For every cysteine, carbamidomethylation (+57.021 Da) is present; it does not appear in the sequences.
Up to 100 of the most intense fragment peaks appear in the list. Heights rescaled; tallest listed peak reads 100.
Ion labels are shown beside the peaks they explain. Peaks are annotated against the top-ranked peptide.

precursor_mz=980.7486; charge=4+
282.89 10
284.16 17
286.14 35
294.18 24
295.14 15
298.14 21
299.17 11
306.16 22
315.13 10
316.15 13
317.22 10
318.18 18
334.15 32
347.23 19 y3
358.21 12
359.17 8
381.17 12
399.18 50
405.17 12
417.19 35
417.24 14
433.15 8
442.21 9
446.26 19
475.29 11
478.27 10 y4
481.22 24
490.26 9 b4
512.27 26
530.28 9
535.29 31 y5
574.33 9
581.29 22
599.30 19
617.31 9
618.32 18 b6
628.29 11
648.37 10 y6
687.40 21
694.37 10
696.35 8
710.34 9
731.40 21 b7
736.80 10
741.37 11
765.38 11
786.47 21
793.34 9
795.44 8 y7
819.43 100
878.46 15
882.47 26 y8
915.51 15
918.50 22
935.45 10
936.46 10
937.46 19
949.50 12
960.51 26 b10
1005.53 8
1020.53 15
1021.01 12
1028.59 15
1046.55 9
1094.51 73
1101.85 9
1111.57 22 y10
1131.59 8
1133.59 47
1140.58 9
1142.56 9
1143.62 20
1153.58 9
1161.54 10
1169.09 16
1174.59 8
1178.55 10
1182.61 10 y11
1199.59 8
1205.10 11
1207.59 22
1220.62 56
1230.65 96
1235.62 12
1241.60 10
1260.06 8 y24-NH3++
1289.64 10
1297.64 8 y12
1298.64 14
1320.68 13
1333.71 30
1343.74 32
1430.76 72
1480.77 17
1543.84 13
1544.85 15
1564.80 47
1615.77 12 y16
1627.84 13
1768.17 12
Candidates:
1. FIQTGAITGAPITILGQEQDSYGGGFDATQSFIGMISK [good, 90%]
Monoisotopic mass: 3918.9350 Da
Error: +7.7 ppm
Intensity explained: 12%
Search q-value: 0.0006
Taxon: Sparus aurata
Order taken from the database: F1-T4, G5-A6, T8-A10, P11-Y22, G23-F26, T29-Q30, I36-K38

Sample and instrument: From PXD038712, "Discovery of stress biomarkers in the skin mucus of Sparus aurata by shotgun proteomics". The sample material stems from Sparus aurata. Conditions of this sample: material: skin mucus; treatment: hypoxia. Proteins were digested with trypsin. The peptides were measured on Q Exactive.